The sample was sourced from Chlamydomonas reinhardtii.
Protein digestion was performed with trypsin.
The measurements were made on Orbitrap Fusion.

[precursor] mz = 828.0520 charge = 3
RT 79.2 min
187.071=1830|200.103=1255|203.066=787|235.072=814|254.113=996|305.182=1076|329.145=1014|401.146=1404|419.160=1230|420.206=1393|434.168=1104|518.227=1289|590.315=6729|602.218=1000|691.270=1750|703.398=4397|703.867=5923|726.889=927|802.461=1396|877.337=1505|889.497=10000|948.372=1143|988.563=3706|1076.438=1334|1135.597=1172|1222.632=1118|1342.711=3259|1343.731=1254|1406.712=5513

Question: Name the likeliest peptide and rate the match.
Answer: GESM[+15.9949]QAAADAQPSSM[+15.9949]VSVIGLDSAK (almost certain)

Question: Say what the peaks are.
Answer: 889.497 (y9) | 590.315 (y6) | 703.867 (y14++) | 1406.712 (y14) | 703.398 (y7) | 988.563 (y10) | 1342.711 (y14-CH4SO) | 187.071 (b2) | 691.270 (b7) | 877.337 (b9) | 802.461 (y8) | 420.206 (y4) | 1076.438 (b11) | 518.227 (int. PSSM[+15.9949]V) | 200.103 (int. QA) | 419.160 (int. PSSM[+15.9949]) | 1135.597 (y11) | 948.372 (b10) | 1222.632 (y12) | 434.168 (int. SM[+15.9949]QA) | 305.182 (y3) | 329.145 (int. AAAD) | 602.218 (b6-H2O) | 235.072 (int. SM[+15.9949]) | 203.066 (int. DS)

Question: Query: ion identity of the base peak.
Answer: m/z 889.497 represents y9, namely the last 9 residues (SVIGLDSAK), charge 1+.

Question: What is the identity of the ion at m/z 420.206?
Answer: The ion y4 accounts for m/z 420.206: the last 4 residues (DSAK), charge 1+.